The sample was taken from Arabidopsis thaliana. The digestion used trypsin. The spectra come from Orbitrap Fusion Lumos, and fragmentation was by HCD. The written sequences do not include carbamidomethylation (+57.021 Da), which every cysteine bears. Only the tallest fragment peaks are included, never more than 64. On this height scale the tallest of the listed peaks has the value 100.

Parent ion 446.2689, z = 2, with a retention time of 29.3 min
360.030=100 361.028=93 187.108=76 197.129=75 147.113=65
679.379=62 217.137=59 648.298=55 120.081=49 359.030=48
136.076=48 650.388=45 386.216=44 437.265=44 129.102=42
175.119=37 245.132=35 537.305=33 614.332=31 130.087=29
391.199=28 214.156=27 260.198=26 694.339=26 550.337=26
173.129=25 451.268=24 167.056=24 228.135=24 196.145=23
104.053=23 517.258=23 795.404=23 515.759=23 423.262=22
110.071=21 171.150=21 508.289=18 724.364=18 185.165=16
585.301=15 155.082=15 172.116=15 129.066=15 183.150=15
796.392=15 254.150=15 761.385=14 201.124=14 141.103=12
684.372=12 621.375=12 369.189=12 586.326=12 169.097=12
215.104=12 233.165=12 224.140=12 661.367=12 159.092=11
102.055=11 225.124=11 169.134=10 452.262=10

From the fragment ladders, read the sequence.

The neutral mass calculated from the precursor m/z 446.2689 and charge 2+ is 890.523 Da.

Here is the y series, read from the C-terminus and starting from water plus a proton (19.018):
y1 147.113: +128.095 = K
y2 260.198: +113.085 = L/I
y3 423.262: +163.064 = Y
y4 537.305: +114.043 = N
y5 650.388: +113.083 = L/I
Gap from the last y ion to MH+: 241.14 = a gap (could be L/I + Q, in either order)

Combined: {241.14}LNYLK. These steps give only the mass of each gap. Mass does not tell L from I, so L stands for either.

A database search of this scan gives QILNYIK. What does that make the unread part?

241.14: QI, 241.143 by calculation
The whole peptide comes to 890.523 Da, against 890.523 measured.

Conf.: 99%
Fragment assignments:
147.113 → y1
260.198 → y2
423.262 → y3
537.305 → y4
650.388 → y5
129.102 → y1-H2O
130.087 → y1-NH3
224.140 → b2-H2O
225.124 → b2-NH3
451.268 → b4-H2O
614.332 → b5-H2O
214.156 → a2
437.265 → p-H2O++
391.199 → internal LNY
136.076 → Imm-Y
Likely also present: MLMMPGGR, 2+, precursor 446.71. Ions: y1 175.119, b2 245.132, y4 386.216, y5 517.258, y6 648.298, y7 761.385